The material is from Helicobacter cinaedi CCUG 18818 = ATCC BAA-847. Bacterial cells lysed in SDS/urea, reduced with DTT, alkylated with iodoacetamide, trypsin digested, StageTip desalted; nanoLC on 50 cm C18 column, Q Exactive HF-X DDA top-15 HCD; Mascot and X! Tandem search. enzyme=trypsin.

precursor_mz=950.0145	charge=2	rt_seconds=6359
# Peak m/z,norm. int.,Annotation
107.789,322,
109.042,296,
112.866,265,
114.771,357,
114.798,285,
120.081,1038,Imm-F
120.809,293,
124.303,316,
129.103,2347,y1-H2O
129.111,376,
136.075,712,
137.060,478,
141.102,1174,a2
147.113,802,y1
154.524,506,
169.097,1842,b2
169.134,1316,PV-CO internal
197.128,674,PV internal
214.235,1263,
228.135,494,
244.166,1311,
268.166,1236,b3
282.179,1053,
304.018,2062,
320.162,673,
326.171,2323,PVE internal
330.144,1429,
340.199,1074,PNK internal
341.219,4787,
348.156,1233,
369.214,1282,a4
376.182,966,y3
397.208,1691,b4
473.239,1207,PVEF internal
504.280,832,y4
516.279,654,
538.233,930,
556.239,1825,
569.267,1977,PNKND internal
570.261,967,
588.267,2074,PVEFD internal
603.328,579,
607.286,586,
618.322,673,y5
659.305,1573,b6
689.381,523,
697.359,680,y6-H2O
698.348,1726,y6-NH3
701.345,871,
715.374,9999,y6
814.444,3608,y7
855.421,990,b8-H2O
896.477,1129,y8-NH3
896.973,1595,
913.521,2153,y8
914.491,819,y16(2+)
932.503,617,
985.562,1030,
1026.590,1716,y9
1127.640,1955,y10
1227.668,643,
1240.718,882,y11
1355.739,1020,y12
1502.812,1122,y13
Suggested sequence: APVEFDLTLVVPNKNDK (prob. 0.99)
PTMs: none; Formula: C86H139N21O27; Explained intensity: 65%; Precursor neutral mass: 1898.014 Da